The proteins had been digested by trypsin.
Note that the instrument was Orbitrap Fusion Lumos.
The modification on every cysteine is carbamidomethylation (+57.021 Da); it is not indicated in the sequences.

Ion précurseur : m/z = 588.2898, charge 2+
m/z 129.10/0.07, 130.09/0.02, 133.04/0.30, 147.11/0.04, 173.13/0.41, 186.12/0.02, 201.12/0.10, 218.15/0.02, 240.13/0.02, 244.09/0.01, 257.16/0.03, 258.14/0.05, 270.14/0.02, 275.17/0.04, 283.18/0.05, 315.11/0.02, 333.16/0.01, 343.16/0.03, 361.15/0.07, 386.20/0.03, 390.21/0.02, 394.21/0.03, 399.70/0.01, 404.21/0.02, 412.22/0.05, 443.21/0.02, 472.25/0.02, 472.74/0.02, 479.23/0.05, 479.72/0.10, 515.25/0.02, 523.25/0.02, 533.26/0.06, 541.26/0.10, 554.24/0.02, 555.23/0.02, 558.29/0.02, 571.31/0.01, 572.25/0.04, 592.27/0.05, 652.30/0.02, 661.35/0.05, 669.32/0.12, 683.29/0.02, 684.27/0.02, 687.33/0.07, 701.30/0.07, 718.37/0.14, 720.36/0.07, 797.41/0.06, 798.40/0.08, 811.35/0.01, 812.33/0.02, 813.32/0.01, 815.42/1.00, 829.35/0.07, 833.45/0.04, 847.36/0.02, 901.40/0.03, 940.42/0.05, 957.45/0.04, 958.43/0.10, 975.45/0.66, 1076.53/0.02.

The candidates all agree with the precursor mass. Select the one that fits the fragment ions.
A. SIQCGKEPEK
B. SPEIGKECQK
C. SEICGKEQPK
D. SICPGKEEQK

Final answer: D, SICPGKEEQK. Matched b and y fragment ions: 3 for A, 3 for B, 1 for C and 11 for D.

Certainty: confident
Ion assignments: y1-H2O+ (129.10), y1-NH3+ (130.09), imm. C(cam) (133.04), y1+ (147.11), a2+ (173.13), GK internal (186.12), b2+ (201.12), y2-H2O+ (257.16), y2-NH3+ (258.14), y2+ (275.17), PGK internal (283.18), CPG internal (315.11), a3+ (333.16), b3+ (361.15), y3-H2O+ (386.20), y7-NH3++ (399.70), y3+ (404.21), PGKE internal (412.22), CPGK internal (443.21), y8-H2O++ (479.23), y8-NH3++ (479.72), y4-H2O+ (515.25), y4+ (533.26), PGKEE internal (541.26), y5+ (661.35), PGKEEQ internal (669.32), y6+ (718.37), y7-H2O+ (797.41), y7-NH3+ (798.40), y7+ (815.42), b8+ (901.40), y8-H2O+ (957.45), y8-NH3+ (958.43), y8+ (975.45)